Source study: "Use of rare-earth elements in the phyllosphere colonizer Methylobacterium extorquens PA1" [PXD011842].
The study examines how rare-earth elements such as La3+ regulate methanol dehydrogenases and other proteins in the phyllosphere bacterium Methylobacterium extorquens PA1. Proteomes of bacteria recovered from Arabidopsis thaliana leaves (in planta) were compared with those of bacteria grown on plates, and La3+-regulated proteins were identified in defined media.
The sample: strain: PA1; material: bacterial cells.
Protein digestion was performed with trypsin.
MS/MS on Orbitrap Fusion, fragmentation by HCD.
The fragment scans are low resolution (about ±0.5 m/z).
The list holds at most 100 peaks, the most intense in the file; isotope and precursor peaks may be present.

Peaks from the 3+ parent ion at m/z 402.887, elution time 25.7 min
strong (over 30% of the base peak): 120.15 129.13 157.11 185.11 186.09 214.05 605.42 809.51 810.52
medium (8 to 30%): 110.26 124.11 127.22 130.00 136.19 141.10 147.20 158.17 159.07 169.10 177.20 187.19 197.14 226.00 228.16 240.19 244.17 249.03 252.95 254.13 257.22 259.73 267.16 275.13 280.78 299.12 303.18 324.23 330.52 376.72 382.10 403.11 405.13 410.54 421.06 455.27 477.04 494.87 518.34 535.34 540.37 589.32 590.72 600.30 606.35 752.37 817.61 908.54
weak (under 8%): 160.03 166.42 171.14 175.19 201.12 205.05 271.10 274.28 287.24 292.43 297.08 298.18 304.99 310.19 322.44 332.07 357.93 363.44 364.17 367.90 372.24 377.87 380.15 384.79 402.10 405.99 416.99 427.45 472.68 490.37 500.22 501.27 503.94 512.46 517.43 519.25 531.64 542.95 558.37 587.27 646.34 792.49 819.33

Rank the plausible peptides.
{"ALNVGFSGGEKK": "99%"}

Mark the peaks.
157.11 a2, 809.51 y8, 129.13 y1-H2O, 120.15 F immonium, 605.42 y6, 810.52 y8 iso1, 185.11 b2, 275.13 y2, 405.13 y8++, 303.18 y6++, 147.20 y1, 518.34 y5, 752.37 y7, 376.72 y7++, 257.22 y2-H2O, 606.35 y6 iso1, 259.73 y5++, 455.27 b5, 908.54 y9, 299.12 b3, 519.25 y5 iso1